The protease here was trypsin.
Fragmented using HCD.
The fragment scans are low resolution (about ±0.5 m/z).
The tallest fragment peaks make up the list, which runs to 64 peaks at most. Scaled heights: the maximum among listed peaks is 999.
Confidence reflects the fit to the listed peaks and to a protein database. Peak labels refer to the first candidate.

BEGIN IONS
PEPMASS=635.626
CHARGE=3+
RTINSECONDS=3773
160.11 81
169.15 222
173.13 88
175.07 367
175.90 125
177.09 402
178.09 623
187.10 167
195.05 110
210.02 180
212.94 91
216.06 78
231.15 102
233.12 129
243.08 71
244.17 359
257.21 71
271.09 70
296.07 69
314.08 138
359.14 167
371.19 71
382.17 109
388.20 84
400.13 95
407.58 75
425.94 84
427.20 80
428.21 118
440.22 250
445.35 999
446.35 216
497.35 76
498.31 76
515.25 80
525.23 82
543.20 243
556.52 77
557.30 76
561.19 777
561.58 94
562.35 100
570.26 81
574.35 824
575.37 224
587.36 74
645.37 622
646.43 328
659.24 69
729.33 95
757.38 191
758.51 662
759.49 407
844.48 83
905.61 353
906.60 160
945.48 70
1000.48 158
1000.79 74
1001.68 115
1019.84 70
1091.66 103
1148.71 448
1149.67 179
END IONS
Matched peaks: y1 = 175.07, b2 = 244.17, y2-NH3 = 257.21, b3 = 359.14, y4-NH3 = 371.19, y4 = 388.20, b4-H2O or y5-NH3 = 428.21, y5 = 445.35, y5 isotope = 446.35, b5-H2O = 543.20, b5 = 561.19, y6 = 574.35, y6 isotope = 575.37, y7 = 645.37, y7 isotope = 646.43, a7 = 729.33, b7 = 757.38, y8 = 758.51, y9 = 905.61, y9 isotope = 906.60, b10 = 1000.48, y11 = 1091.66, y12 = 1148.71, y12 isotope = 1149.67
Best candidate: (+57.02)-ADDSDPVGGEFLAEGGGVR
How sure: 60%
Could also be: ADD(+57.02)SDPVGGEFLAEGGGVR 10%; anything else 30%
The peaks do not settle the modification site.
Measured neutral mass: 1903.856 Da